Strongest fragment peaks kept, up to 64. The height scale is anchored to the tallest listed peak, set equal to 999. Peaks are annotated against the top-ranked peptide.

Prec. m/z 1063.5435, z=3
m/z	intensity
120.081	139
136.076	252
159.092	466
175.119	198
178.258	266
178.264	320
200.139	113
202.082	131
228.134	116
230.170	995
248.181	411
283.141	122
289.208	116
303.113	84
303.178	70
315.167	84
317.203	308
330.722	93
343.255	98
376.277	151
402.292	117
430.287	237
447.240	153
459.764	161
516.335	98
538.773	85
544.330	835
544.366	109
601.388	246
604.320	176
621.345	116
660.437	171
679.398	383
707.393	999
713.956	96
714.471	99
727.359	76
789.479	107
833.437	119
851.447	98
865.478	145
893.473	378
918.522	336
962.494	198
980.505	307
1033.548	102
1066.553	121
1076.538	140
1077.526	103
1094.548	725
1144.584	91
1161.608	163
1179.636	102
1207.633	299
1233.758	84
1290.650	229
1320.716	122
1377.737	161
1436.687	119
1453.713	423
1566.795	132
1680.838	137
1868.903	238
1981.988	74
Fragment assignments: 175.119 = y_1 | 303.178 = y_2 | 660.437 = y_3 | 330.722 = y_3^2 | 789.479 = y_4 | 918.522 = y_5 | 459.764 = y_5^2 | 1033.548 = y_6 | 1161.608 = y_7 | 1290.650 = y_8 | 1453.713 = y_9 | 727.359 = y_9^2 | 1566.795 = y_10 | 1680.838 = y_11 | 1868.903 = y_13 | 1981.988 = y_14 | 317.203 = b_1 | 430.287 = b_2 | 544.330 = b_3 | 707.393 = b_4 | 893.473 = b_5 | 980.505 = b_6 | 1094.548 = b_7 | 1207.633 = b_8 | 1320.716 = b_9 | 1377.737 = b_10 | 1144.584 = y_7-NH3 | 962.494 = b_6-H2O | 1076.538 = b_7-H2O | 1077.526 = b_7-NH3 | 289.208 = a_1 | 402.292 = a_2 | 516.335 = a_3 | 679.398 = a_4 | 865.478 = a_5 | 1066.553 = a_7 | 1179.636 = a_8 | 200.139 = internal LN-CO | 202.082 = internal SN | 228.134 = internal LN | 303.113 = internal GMN | 315.167 = internal SNL | 136.076 = imm Y | 159.092 = imm W | 230.170 = cleaved tag
Rank 1: (+229.16)-SLNYWSNLLGMNIYEQDEEK(+229.16)QR, 99%
Modifications: a TMT 6/10/11-plex tag on the N-terminus and a TMT 6/10/11-plex tag on K20; Monoisotopic mass: 3187.6014 Da; Share of listed intensity explained: 78%; Bonds covered: 21 of 21; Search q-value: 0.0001; Source protein: Glyoxalase domain-containing protein 4 (Glod4, G3HTG9); Taxon: Cricetulus griseus; Residues whose order the peaks leave open: none

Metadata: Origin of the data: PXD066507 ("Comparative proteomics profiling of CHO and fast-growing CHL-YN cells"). Sample organism: Cricetulus griseus. Conditions of this sample: tmt channels: CHO-K1-IgG cells, CHL-YN-IgG cells, lung tissue (triplicates); fraction: 24. Proteins were proteolysed with trypsin. Acquisition details: instrument Orbitrap Fusion Lumos, fragmentation HCD.